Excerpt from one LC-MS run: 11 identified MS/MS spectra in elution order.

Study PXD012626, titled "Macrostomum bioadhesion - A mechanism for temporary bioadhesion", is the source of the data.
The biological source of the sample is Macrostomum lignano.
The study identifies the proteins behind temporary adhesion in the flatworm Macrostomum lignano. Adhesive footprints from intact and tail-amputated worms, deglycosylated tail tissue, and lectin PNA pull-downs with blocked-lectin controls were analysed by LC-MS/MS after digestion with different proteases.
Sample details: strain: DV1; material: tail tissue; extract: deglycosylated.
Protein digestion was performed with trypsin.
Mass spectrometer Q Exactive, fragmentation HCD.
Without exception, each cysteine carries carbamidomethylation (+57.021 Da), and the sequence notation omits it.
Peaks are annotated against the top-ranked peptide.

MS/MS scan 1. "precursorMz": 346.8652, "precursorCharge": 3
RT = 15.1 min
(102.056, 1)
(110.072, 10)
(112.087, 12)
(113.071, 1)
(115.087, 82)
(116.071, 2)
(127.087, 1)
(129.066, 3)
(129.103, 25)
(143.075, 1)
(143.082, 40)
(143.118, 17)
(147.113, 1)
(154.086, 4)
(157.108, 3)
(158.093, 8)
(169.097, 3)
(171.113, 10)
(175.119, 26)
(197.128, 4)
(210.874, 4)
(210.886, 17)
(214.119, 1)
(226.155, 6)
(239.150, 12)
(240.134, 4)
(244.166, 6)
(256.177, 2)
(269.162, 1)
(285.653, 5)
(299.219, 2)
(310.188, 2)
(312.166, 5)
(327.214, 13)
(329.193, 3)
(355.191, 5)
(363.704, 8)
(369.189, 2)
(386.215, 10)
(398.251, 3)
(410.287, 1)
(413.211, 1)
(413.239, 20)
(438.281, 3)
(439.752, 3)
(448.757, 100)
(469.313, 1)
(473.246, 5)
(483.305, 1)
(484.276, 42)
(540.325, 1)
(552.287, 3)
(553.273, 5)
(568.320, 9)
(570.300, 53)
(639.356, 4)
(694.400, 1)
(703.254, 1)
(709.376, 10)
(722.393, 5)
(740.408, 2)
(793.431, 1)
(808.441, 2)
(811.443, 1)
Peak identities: 175.119 y1, 329.193 y3, 386.215 y4, 473.246 y5, 570.300 y6, 285.653 y6(2+), 363.704 y7(2+), 413.239 y8(2+), 448.757 y9(2+), 484.276 y10(2+), 143.082 b2, 214.119 b3, 157.108 y1-H2O, 158.093 y1-NH3, 312.166 y3-NH3, 369.189 y4-NH3, 552.287 y6-H2O, 553.273 y6-NH3, 709.376 y7-NH3, 355.191 y7-NH3(2+), 808.441 y8-NH3, 439.752 y9-H2O(2+), 115.087 a2, 143.118 int. AV-CO, 171.113 int. AV, 256.177 int. VR, 327.214 int. AVR, 398.251 int. AAVR, 112.087 imm. R-NH3
Call: AAAVRPSGPGR
Confidence in the match: 0.99
Close rivals: nothing close
PTMs: none; Chemical formula: C43H75N17O13; Theoretical neutral mass: 1037.5730 Da; Intensity explained: 78%; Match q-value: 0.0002; Neutral mass: 1037.574 Da

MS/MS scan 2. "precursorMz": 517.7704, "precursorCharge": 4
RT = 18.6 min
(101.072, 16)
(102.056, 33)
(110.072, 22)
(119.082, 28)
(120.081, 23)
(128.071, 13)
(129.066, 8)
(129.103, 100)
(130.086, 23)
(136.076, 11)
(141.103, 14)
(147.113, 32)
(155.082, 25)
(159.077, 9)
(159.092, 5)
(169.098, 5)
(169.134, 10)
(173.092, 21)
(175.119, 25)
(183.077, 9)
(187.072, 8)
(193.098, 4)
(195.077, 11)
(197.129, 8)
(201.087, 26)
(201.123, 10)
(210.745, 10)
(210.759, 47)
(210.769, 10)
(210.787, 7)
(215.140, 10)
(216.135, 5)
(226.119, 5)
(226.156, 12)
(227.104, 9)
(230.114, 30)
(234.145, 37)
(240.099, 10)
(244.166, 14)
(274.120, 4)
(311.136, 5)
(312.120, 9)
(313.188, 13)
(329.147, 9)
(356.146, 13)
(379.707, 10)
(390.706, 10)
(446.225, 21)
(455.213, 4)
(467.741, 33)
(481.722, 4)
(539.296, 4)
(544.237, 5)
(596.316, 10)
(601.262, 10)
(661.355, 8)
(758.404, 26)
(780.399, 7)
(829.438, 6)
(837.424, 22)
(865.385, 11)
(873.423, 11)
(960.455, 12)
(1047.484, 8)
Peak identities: 147.113 y1, 234.145 y2, 446.225 y4, 661.355 y6, 758.404 y7, 379.707 y7(2+), 829.438 y8, 129.103 b2(2+), 130.086 y1-NH3, 216.135 y2-H2O, 311.136 int. AEQ-H2O, 313.188 int. PSK, 329.147 int. AEQ, 356.146 int. PEE, 455.213 int. PEEV, 101.072 imm. Q, 102.056 imm. E
Call: KKPEEVAEQAEAPSKPDSK
Confidence in the match: 0.90
Close rivals: nothing close
PTMs: none; Chemical formula: C88H146N24O33; Theoretical neutral mass: 2067.0484 Da; Intensity explained: 37%; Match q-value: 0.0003; Neutral mass: 2067.052 Da

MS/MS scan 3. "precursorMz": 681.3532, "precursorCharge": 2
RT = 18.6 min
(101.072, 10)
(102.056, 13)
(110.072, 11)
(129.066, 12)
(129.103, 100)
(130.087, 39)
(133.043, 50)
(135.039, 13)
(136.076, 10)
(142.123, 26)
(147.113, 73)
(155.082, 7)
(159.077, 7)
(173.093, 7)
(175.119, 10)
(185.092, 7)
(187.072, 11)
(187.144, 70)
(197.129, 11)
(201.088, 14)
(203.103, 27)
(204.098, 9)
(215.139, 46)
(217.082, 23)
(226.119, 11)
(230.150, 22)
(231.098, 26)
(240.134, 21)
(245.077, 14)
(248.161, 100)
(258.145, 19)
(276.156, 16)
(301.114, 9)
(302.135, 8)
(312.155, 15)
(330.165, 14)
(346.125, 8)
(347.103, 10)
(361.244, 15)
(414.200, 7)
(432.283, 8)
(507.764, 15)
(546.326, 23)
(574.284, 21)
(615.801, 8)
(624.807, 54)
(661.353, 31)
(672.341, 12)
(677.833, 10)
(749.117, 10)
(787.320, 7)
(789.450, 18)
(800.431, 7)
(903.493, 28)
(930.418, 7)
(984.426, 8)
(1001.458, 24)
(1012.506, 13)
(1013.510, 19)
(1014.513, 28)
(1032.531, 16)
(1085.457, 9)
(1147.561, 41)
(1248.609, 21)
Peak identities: 147.113 y1, 248.161 y2, 361.244 y3, 432.283 y4, 546.326 y5, 661.353 y6, 789.450 y7, 903.493 y8, 1032.531 y9, 1147.561 y10, 574.284 y10(2+), 1248.609 y11, 624.807 y11(2+), 215.139 b2, 330.165 b3, 930.418 b8, 1001.458 b9, 129.103 y1-H2O, 130.087 y1-NH3, 230.150 y2-H2O, 507.764 y9-H2O(2+), 615.801 y11-H2O(2+), 197.129 b2-H2O, 312.155 b3-H2O, 984.426 b9-NH3, 187.144 a2, 672.341 precursor-H2O(2+), 217.082 int. TD, 245.077 int. DE, 301.114 int. DNA, 346.125 int. TDE, 414.200 int. DNAL, 102.056 imm. E
Call: ITDENKDNALTK
Confidence in the match: 0.99
Close rivals: nothing close
PTMs: none; Chemical formula: C56H96N16O23; Theoretical neutral mass: 1360.6834 Da; Intensity explained: 67%; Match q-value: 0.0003; Neutral mass: 1360.692 Da

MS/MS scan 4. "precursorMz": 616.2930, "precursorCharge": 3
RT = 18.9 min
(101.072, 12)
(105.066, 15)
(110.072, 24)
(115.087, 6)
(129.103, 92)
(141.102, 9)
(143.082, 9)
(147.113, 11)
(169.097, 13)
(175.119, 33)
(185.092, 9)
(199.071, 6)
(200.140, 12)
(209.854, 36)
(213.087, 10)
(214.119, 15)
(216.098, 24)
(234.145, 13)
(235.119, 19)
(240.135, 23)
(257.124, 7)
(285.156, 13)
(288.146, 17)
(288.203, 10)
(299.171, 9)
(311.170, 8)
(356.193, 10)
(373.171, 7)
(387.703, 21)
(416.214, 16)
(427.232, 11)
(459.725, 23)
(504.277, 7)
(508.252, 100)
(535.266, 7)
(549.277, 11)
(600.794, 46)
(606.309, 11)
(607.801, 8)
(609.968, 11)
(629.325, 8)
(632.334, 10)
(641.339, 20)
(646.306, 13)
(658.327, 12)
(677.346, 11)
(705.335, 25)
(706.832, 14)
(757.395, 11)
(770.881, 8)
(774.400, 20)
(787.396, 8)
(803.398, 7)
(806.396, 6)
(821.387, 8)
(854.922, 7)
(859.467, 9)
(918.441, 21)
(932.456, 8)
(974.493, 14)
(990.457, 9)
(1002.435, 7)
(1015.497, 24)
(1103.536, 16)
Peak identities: 147.113 y1, 234.145 y2, 606.309 y6, 677.346 y7, 774.400 y8, 387.703 y8(2+), 646.306 b6, 1002.435 b10, 129.103 y1-H2O
Call: KTDEATPDSGAPAAATESK
Confidence in the match: 0.90
Close rivals: nothing close
PTMs: none; Chemical formula: C75H123N21O33; Theoretical neutral mass: 1845.8592 Da; Intensity explained: 19%; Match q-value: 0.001; Neutral mass: 1845.857 Da

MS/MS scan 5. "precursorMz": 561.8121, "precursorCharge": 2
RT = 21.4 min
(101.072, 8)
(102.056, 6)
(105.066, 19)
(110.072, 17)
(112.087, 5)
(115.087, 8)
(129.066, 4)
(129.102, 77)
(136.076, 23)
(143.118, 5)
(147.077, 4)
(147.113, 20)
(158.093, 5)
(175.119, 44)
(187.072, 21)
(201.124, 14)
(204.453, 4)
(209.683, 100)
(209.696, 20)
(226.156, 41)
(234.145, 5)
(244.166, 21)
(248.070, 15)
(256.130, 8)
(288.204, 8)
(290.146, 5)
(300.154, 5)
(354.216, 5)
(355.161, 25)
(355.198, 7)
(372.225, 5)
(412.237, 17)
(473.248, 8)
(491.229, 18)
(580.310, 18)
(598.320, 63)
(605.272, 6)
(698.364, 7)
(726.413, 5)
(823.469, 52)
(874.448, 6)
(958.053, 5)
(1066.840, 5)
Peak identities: 147.113 y1, 244.166 y2, 372.225 y3, 598.320 y5, 726.413 y6, 823.469 y7, 412.237 y7(2+), 187.072 b2, 300.154 b3, 129.102 y1-H2O, 226.156 y2-H2O, 354.216 y3-H2O, 355.198 y3-NH3, 580.310 y5-H2O, 355.161 int. PEQ, 101.072 imm. Q, 102.056 imm. E
Call: ADIPKPEQPK
Confidence in the match: 0.99
Close rivals: nothing close
PTMs: none; Chemical formula: C50H83N13O16; Theoretical neutral mass: 1121.6081 Da; Intensity explained: 52%; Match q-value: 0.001; Neutral mass: 1121.610 Da

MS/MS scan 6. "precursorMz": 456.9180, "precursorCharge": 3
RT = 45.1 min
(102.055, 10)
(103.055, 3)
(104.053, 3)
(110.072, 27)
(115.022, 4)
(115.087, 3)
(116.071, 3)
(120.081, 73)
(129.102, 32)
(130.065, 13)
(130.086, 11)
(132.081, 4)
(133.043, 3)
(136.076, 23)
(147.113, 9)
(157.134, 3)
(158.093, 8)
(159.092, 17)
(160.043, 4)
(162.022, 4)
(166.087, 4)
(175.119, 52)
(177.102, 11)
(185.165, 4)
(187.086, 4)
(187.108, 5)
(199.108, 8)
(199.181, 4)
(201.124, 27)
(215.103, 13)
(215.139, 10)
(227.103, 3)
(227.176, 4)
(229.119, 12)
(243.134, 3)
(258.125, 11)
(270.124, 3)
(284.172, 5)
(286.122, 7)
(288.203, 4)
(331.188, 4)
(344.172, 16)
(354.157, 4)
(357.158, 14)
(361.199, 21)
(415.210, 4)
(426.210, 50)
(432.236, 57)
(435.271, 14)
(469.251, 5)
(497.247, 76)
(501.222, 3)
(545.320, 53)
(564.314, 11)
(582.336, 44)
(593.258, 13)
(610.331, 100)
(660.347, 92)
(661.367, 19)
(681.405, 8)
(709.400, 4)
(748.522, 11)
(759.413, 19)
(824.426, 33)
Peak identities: 175.119 y1, 361.199 y2, 432.236 y3, 545.320 y4, 660.347 y5, 759.413 y6, 426.210 b4, 497.247 b5, 610.331 b6, 709.400 b7, 824.426 b8, 158.093 y1-NH3, 344.172 y2-NH3, 415.210 y3-NH3, 469.251 a5, 582.336 a6, 681.405 a7, 187.108 int. VD-CO, 201.124 int. DI-CO, 215.103 int. VD, 229.119 int. DI, 258.125 int. AW, 159.092 imm. W
Call: RPGDALVDIAWR
Confidence in the match: 0.99
Close rivals: nothing close
PTMs: none; Chemical formula: C61H97N19O17; Theoretical neutral mass: 1367.7310 Da; Intensity explained: 65%; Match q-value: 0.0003; Neutral mass: 1367.732 Da

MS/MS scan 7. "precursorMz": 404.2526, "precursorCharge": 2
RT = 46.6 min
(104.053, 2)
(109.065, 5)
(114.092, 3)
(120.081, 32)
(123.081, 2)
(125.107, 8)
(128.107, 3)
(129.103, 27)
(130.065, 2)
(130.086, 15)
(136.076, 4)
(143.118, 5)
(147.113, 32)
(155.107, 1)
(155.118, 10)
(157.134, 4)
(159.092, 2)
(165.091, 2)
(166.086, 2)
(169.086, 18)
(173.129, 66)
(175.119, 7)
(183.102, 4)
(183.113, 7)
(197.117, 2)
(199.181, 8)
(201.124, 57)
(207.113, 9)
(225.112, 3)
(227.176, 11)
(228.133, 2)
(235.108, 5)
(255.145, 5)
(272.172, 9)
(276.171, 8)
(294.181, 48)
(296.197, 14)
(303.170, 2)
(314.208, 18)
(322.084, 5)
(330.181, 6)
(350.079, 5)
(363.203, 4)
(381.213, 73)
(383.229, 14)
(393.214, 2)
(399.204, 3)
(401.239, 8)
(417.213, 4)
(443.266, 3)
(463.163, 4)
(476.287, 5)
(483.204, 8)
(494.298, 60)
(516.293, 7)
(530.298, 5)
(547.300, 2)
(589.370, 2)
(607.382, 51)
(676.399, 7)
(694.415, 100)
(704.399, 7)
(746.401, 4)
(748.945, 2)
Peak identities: 147.113 y1, 294.181 y2, 381.213 y3, 494.298 y4, 607.382 y5, 694.415 y6, 201.124 b2, 314.208 b3, 129.103 y1-H2O, 130.086 y1-NH3, 276.171 y2-H2O, 363.203 y3-H2O, 476.287 y4-H2O, 589.370 y5-H2O, 676.399 y6-H2O, 183.113 b2-H2O, 296.197 b3-H2O, 173.129 a2, 199.181 int. IL-CO, 207.113 int. SF-CO, 227.176 int. IL, 235.108 int. SF, 401.239 int. SILS, 120.081 imm. F
Call: LSILSFK
Confidence in the match: 0.99
Close rivals: nothing close
PTMs: none; Chemical formula: C39H66N8O10; Theoretical neutral mass: 806.4902 Da; Intensity explained: 78%; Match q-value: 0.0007; Neutral mass: 806.491 Da

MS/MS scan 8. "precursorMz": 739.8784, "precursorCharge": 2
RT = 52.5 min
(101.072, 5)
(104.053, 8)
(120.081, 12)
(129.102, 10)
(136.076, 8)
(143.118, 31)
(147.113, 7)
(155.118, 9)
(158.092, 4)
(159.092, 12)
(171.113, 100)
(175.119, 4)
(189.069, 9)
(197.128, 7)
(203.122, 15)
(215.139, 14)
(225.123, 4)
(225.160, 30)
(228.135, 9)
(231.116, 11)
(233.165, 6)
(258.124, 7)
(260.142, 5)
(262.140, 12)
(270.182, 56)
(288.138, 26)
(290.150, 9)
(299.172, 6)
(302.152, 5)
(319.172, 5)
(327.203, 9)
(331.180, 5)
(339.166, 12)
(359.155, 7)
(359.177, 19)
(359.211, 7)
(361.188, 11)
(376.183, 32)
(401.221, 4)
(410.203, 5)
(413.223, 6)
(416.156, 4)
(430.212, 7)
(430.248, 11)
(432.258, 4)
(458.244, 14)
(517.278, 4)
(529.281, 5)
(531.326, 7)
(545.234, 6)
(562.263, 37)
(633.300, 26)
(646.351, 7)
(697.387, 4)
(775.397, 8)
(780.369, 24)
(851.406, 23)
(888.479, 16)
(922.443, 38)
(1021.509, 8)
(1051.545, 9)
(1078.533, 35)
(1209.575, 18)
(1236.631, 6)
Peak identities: 175.119 y1, 319.172 y3, 432.258 y4, 531.326 y5, 646.351 y6, 775.397 y7, 888.479 y8, 1051.545 y9, 1236.631 y11, 158.092 y1-NH3, 225.123 b2-H2O, 339.166 b3-H2O, 410.203 b4-H2O, 215.139 a2, 136.076 imm. Y
Call: EINAYLEDVISGR
Confidence in the match: 0.90
Close rivals: nothing close
PTMs: none; Chemical formula: C64H103N17O23; Theoretical neutral mass: 1477.7413 Da; Intensity explained: 13%; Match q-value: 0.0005; Neutral mass: 1477.742 Da

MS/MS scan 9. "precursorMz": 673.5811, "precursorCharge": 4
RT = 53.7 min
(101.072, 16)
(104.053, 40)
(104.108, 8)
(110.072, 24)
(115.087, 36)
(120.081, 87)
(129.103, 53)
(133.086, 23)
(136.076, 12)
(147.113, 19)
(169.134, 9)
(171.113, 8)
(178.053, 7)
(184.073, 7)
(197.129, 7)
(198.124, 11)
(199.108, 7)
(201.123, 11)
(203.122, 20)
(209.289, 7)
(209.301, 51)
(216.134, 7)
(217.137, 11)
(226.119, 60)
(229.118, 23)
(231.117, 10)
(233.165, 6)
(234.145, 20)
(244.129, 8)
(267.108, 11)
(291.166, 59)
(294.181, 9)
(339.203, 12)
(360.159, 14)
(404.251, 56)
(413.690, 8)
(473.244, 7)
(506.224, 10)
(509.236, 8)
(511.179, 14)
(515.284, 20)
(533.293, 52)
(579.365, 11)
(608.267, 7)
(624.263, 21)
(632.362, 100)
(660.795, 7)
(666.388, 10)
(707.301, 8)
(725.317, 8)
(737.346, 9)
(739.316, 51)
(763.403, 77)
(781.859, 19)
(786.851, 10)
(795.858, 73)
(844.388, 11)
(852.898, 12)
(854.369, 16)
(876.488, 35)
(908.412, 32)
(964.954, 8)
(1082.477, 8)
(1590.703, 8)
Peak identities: 147.113 y1, 234.145 y2, 291.166 y3, 404.251 y4, 533.293 y5, 632.362 y6, 763.403 y7, 876.488 y8, 506.224 b4, 707.301 b7, 854.369 b8, 1082.477 b10, 739.316 b13(2+), 1590.703 b14, 795.858 b14(2+), 844.388 b15(2+), 908.412 b16(2+), 964.954 b17(2+), 129.103 y1-H2O, 216.134 y2-H2O, 515.284 y5-H2O, 786.851 b14-H2O(2+), 171.113 int. IG, 198.124 int. PQ-CO, 201.123 int. ID-CO, 203.122 int. MV-CO, 226.119 int. PQ, 229.118 int. ID, 231.117 int. MV, 244.129 int. DK, 267.108 int. EH, 339.203 int. LPQ, 360.159 int. MVE, 473.244 int. LMVE, 509.236 int. EHEL, 511.179 int. DEHE, 101.072 imm. Q, 104.053 imm. M, 110.072 imm. H, 120.081 imm. F
Call: FDKDGSGFIDEHELPQLMVEIGSK
Confidence in the match: 0.99
Close rivals: nothing close
PTMs: none; Chemical formula: C119H183N29O40S; Theoretical neutral mass: 2690.2898 Da; Intensity explained: 78%; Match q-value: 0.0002; Neutral mass: 2690.295 Da

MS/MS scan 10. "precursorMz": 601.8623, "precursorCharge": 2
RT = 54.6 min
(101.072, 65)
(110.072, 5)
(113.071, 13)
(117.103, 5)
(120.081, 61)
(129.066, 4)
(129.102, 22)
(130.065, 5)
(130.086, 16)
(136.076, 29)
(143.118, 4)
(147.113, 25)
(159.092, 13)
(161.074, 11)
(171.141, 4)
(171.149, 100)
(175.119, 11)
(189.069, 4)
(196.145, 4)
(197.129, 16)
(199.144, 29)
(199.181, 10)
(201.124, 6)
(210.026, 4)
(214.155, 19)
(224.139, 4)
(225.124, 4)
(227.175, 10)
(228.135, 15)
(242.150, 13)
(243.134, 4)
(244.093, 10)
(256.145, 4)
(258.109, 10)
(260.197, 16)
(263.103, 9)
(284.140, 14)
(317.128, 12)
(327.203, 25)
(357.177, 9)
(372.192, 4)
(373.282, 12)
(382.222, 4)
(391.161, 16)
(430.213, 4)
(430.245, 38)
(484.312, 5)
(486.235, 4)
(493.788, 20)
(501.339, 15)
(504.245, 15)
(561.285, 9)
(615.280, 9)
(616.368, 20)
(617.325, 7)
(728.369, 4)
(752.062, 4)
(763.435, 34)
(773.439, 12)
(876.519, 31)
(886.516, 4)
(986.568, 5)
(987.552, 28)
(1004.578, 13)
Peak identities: 147.113 y1, 260.197 y2, 373.282 y3, 501.339 y4, 616.368 y5, 763.435 y6, 382.222 y6(2+), 876.519 y7, 1004.578 y8, 199.144 b2, 327.203 b3, 129.102 y1-H2O, 130.086 y1-NH3, 484.312 y4-NH3, 986.568 y8-H2O, 987.552 y8-NH3, 493.788 y8-H2O(2+), 171.149 a2, 199.181 int. LL-CO, 214.155 int. QL-CO, 227.175 int. LL, 228.135 int. VQ, 242.150 int. QL, 244.093 int. DQ, 263.103 int. FD, 357.177 int. DQL, 391.161 int. FDQ, 504.245 int. QLFD, 101.072 imm. Q, 120.081 imm. F
Call: VVQLFDQLLK
Confidence in the match: 0.99
Close rivals: nothing close
PTMs: none; Chemical formula: C57H95N13O15; Theoretical neutral mass: 1201.7071 Da; Intensity explained: 70%; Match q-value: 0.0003; Neutral mass: 1201.710 Da

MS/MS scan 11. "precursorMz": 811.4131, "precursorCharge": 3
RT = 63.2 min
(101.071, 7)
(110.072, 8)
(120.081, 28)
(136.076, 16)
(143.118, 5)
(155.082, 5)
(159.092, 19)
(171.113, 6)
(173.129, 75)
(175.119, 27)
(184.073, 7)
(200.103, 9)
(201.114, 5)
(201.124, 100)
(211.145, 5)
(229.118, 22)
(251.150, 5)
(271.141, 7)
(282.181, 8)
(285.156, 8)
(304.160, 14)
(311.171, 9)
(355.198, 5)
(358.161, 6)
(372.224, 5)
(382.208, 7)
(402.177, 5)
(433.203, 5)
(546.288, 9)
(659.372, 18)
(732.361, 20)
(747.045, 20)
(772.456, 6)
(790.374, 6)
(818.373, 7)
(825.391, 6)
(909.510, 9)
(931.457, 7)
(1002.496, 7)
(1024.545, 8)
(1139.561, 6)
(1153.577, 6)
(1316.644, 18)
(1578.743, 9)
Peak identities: 175.119 y1, 304.160 y2, 433.203 y3, 546.288 y4, 659.372 y5, 772.456 y6, 909.510 y7, 1024.545 y8, 1153.577 y9, 1316.644 y10, 732.361 y11(2+), 1578.743 y12, 825.391 y13(2+), 201.124 b2, 311.171 b4-H2O, 382.208 b5-H2O, 173.129 a2, 143.118 int. AV-CO, 171.113 int. AV, 200.103 int. AGA, 251.150 int. HL, 271.141 int. VNG, 285.156 int. AVN, 110.072 imm. H, 120.081 imm. F, 136.076 imm. Y
Call: SLAGAVNGLADFYEDHLLLEER
Confidence in the match: 0.99
Close rivals: nothing close
PTMs: none; Chemical formula: C108H166N28O36; Theoretical neutral mass: 2431.2020 Da; Intensity explained: 74%; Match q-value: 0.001; Neutral mass: 2431.217 Da
Likely interfering peptide: DIEFWLEETEHALDNQQTGR, 3+, precursor 811.05. Ions: 229.118 b2, 358.161 b3, 818.373 y7, 931.457 y8, 1002.496 y9, 1139.561 y10